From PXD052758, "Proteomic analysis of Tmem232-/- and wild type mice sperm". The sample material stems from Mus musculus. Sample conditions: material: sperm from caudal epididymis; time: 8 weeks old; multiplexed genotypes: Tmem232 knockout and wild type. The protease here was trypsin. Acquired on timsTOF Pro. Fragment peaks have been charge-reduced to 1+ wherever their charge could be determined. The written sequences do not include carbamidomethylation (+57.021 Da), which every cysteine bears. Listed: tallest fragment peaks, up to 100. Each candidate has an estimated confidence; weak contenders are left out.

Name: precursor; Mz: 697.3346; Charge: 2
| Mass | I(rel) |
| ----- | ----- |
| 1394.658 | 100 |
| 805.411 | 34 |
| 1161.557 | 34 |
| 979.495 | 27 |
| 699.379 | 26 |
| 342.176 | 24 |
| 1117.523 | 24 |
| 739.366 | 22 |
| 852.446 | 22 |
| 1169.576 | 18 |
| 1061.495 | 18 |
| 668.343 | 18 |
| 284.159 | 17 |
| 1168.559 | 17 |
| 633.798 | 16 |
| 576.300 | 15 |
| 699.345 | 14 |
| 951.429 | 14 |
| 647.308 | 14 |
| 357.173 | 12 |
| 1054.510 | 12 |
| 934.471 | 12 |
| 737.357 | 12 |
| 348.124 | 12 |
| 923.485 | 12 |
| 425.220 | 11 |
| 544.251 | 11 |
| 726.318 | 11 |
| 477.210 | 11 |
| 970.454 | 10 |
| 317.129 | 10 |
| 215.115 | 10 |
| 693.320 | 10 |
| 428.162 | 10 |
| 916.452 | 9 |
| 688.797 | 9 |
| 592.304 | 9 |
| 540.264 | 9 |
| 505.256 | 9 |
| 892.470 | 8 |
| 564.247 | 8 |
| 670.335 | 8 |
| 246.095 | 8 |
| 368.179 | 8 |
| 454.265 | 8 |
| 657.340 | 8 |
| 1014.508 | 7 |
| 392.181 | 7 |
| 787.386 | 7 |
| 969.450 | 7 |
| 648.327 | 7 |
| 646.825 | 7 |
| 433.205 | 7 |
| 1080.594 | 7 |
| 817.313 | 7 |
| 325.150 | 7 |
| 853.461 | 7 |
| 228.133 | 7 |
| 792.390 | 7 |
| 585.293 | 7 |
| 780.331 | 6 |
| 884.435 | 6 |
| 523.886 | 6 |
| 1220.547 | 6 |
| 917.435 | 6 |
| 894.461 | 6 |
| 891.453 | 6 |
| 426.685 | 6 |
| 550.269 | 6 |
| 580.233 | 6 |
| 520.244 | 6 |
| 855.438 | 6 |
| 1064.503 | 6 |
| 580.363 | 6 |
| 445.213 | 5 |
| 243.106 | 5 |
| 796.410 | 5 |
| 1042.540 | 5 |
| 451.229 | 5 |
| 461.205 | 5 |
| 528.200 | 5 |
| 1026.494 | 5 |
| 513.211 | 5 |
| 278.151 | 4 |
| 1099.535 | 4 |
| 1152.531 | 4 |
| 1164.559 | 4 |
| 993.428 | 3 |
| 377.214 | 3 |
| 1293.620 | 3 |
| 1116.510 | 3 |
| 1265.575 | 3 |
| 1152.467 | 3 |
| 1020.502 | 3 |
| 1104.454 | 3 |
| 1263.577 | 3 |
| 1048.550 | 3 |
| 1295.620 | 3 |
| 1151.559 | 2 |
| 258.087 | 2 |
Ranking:
1. TMDLQHGSVFMK (confident, 99%)
Chemical formula: C60H96N16O18S2
Monoisotopic mass: 1392.6530 Da
Precursor error: +1.2 ppm
Intensity explained: 18%
Protein: L-lactate dehydrogenase (Ldhal6b, Q8BVP2)
Residues: 112-123
Protein's organism: Mus musculus
Cleavage: one end was not made by the enzyme
Explained peaks:
805.41: y7
1161.56: y10
668.34: y6
951.43: b9-H2O
348.12: b3
425.22: y3
726.32: b6
916.45: y8-NH3
392.18: b7++
787.39: y7-H2O
969.45: b9
426.69: b8-H2O++
461.21: b4
278.15: y2
1116.51: b10